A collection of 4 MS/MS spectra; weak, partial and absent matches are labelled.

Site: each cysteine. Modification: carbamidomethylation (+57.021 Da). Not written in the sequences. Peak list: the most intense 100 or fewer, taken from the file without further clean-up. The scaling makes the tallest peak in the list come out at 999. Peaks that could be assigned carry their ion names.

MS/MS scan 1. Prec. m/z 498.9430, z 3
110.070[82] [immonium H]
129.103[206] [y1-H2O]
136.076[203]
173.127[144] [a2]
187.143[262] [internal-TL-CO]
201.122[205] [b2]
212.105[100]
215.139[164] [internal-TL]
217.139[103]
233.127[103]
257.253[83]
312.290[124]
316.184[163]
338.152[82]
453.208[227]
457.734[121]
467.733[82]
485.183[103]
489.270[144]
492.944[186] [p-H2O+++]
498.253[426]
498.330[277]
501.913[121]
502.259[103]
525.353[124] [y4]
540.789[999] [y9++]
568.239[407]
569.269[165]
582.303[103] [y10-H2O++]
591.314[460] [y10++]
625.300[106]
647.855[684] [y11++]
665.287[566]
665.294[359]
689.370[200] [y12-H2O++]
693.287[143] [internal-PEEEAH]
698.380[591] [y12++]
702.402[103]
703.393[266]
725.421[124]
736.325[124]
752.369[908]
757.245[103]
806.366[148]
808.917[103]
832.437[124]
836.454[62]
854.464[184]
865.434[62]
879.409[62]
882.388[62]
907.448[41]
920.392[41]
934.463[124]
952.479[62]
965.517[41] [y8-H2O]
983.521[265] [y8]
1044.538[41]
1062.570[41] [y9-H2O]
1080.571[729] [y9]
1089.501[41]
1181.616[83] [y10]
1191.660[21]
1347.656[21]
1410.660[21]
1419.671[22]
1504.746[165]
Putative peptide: VTLTPEEEAHLKK
Match probability: 99%
Modified residues: none
Precursor error: -1.2 ppm
Bond coverage: 6 of 12
Observed mass: 1493.807 Da

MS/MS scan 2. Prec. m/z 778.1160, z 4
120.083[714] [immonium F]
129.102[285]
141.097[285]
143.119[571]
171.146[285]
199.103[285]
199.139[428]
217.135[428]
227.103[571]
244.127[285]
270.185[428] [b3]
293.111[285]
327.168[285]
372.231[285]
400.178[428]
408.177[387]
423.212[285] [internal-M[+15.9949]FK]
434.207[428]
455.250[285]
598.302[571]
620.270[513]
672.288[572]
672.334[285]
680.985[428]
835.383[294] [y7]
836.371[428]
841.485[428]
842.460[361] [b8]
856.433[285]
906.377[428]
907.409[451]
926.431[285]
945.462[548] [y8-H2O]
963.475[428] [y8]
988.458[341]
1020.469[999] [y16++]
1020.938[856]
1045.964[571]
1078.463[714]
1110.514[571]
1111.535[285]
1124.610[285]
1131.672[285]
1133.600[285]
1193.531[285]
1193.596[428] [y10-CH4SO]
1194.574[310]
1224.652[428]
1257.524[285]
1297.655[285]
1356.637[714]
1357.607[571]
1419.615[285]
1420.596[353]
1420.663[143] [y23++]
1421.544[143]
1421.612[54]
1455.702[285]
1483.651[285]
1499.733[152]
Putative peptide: VVAVNDPFIDPEYMVYM[+15.9949]FKYDSTHGR
Match probability: 35%
Lower-ranked matches: VVAVNDPFIDPEYM[+15.9949]VYMFKYDSTHGR, 25%
Positional isomers that this scan does not fully resolve.
Observed mass: 3108.435 Da

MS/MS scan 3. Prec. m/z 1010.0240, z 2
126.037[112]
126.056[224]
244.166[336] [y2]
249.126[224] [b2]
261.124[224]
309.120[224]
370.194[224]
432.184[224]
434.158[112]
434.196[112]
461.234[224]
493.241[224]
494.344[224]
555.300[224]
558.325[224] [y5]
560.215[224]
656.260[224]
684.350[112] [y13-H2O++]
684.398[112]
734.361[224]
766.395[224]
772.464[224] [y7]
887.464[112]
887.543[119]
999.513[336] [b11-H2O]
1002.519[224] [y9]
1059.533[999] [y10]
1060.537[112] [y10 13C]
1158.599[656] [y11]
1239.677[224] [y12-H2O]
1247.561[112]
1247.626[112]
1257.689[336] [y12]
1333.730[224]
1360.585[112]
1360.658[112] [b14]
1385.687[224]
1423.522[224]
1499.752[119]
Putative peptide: FTGSAGIQVVGDDLTVTNPK
Match probability: 90%
Modified residues: none
Precursor error: +0.7 ppm
Bond coverage: 9 of 19
Observed mass: 2018.033 Da

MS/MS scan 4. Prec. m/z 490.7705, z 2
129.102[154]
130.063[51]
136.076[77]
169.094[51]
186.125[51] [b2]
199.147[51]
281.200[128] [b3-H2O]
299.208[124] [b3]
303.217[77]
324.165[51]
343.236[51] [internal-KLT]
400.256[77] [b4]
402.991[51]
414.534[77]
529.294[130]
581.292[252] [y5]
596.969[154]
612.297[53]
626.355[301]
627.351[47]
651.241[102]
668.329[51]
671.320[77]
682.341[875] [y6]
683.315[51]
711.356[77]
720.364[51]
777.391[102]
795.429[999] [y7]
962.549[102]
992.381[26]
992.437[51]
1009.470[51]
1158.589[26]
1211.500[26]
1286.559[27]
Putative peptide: GKLTGMAFR
Match probability: 90%
Modified residues: none
Precursor error: -0.9 ppm
Bond coverage: 3 of 8
Observed mass: 979.526 Da

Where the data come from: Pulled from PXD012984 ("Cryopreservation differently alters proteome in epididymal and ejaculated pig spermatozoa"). The biological source of the sample is Sus scrofa domesticus. Sample details: material: spermatozoa. Proteins were proteolysed with trypsin. Instrument for these spectra: TripleTOF 5600.